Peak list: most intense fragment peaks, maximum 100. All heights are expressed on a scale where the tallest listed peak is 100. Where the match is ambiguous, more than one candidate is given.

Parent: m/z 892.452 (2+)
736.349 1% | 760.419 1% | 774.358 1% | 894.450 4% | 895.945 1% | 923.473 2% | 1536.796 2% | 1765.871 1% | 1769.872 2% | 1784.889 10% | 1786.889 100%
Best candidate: YNFNADTNVELSLRK
Match confidence: possible
Assignments: none made

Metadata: Derived from Mus musculus. Experimental condition: extract: BONCAT-labelled protein enrichment (DBCO beads). The proteins underwent trypsin digestion. The instrument was timsTOF Pro.